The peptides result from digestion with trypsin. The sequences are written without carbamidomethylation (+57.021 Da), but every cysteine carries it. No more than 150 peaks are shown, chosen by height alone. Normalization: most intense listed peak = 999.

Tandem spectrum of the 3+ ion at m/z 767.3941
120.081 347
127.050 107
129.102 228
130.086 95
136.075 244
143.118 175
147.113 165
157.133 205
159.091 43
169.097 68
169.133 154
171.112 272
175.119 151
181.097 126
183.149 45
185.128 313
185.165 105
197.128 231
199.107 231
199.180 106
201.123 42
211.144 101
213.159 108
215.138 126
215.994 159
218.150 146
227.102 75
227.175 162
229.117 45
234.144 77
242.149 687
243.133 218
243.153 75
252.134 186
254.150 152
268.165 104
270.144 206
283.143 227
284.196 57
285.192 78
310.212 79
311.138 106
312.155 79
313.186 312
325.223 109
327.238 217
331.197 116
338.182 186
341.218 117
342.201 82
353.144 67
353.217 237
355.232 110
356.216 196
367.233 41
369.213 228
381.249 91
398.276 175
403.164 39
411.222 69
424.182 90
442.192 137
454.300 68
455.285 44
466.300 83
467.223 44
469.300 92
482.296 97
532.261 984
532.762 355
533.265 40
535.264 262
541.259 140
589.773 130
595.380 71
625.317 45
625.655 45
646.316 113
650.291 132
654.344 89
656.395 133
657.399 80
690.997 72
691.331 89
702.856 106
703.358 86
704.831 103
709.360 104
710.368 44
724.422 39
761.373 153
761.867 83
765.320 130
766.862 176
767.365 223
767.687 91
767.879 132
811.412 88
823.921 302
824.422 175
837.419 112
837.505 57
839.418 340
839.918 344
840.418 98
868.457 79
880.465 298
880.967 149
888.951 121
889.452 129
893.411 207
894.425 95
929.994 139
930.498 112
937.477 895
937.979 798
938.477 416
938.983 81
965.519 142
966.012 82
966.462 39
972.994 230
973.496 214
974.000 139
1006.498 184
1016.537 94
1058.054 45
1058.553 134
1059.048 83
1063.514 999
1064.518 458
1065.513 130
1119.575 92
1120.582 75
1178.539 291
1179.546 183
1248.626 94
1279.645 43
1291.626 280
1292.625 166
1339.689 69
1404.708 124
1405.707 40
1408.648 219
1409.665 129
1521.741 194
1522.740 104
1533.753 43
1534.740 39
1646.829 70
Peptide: GDPTAVLLEILDPEQNKEYR - 99%
Calculated monoisotopic mass: 2299.1696 Da | Explained intensity: 38% | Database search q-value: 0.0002 | Observed mass: 2299.160 Da
Assigned peaks: 136.075 -> imm(Y), 175.119 -> y1, 252.134 -> internal PTA-18, 270.144 -> internal PTA, 284.196 -> internal AVL, 338.182 -> y2, 342.201 -> internal ILD, 353.144 -> b4-18, 356.216 -> internal LLE, 369.213 -> internal PTAV, 424.182 -> b5-18, 442.192 -> b5, 455.285 -> internal VLLE, 467.223 -> y3, 469.300 -> internal LLEI, 482.296 -> internal PTAVL, 532.261 -> y8^2, 532.762 -> y8^2 isotope, 533.265 -> y8^2 2nd isotope, 541.259 -> b6, 589.773 -> y9^2, 595.380 -> internal PTAVLL, 646.316 -> y10^2, 654.344 -> b7, 702.856 -> y11^2, 703.358 -> y11^2 isotope, 709.360 -> y5, 710.368 -> y5 isotope, 823.921 -> y13^2, 824.422 -> y13^2 isotope, 837.419 -> y6, 880.465 -> y14^2, 880.967 -> y14^2 isotope, 929.994 -> y15^2, 930.498 -> y15^2 isotope, 965.519 -> y16^2, 966.012 -> y16^2 isotope, 966.462 -> y7, 972.994 -> b18-18^2, 973.496 -> b18-18^2 isotope, 974.000 -> b18-18^2 2nd isotope, 1063.514 -> y8, 1064.518 -> y8 isotope, 1065.513 -> y8 2nd isotope, 1178.539 -> y9, 1179.546 -> y9 isotope, 1291.626 -> y10, 1292.625 -> y10 isotope, 1404.708 -> y11, 1405.707 -> y11 isotope, 1533.753 -> y12, 1646.829 -> y13